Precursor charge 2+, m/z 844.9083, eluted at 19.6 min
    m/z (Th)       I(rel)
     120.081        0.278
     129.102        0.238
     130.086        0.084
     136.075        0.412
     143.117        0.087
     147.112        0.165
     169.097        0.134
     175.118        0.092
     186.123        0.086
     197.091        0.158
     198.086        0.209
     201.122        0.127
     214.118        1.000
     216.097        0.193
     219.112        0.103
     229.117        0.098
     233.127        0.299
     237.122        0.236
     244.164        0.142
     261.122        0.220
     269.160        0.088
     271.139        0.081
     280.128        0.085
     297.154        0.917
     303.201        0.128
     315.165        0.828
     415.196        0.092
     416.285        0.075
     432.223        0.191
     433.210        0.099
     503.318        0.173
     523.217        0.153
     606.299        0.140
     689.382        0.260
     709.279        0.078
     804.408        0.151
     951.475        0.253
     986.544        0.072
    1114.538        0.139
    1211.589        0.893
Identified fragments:
mz,ion
147.112,y1
303.201,y3
416.285,y4
503.318,y5
689.382,y7
804.408,y8
951.475,y9
1114.538,y10
1211.589,y11
606.299,y11++
214.118,b2
315.165,b3
129.102,y1-H2O
130.086,y1-NH3
197.091,b2-NH3
297.154,b3-H2O
186.123,a2
198.086,internal NT-H2O
201.122,internal SL
216.097,internal NT
233.127,internal YP-CO
261.122,internal YP
523.217,internal PYFD
709.279,internal PYFDGE
120.081,F immonium
136.075,Y immonium
Best match: VNTYPYFDGESLGVK [99%]
Chemical formula: C78H113N17O25; Precursor mass error: -4.3 ppm; Bonds covered: 11 of 14; Precursor neutral mass: 1687.802 Da; Order taken from the database: V1-N2, G9-E10, G13-V14

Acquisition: Digestion protease: trypsin. How were the spectra acquired? On Q Exactive HF, using HCD.